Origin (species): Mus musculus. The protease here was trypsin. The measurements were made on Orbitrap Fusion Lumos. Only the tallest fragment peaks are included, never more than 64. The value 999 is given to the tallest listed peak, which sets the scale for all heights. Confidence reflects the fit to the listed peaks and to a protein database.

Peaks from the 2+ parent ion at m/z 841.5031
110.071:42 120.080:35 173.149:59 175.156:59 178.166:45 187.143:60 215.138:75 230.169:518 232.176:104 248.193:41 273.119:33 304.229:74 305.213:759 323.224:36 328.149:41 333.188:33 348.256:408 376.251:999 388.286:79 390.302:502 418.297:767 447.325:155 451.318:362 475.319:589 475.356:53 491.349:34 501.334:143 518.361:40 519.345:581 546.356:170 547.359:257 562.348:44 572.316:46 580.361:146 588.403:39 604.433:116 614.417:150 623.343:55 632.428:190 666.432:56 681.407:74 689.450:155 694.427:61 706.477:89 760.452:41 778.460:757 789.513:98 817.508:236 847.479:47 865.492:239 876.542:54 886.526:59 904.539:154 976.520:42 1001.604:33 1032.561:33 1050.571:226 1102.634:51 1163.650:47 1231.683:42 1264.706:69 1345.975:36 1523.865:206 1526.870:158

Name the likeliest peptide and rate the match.
(tmtpro)-ITIGQSPTEK(tmtpro)
Reliability: confident, 99%
Not ruled out: n/a

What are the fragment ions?
  187.143 TI-CO internal
  215.138 TI internal
  273.119 GQS internal
  305.213 intact tag
  328.149 PTE internal
  390.302 a1
  418.297 b1
  451.318 y1
  491.349 a2
  501.334 b2-H2O
  519.345 b2
  562.348 y2-H2O
  580.361 y2
  604.433 a3
  614.417 b3-H2O
  632.428 b3
  681.407 y3
  689.450 b4
  760.452 y4-H2O
  778.460 y4
  789.513 a5
  817.508 b5
  847.479 y5-H2O
  865.492 y5
  876.542 a6
  886.526 b6-H2O
  904.539 b6
  976.520 y6-NH3
  1032.561 y7-H2O
  1050.571 y7
  1102.634 b8
  1163.650 y8
  1231.683 b9
  1264.706 y9

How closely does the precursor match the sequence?
Taking 841.5026 as the calculated m/z, the error equals +0.5 ppm.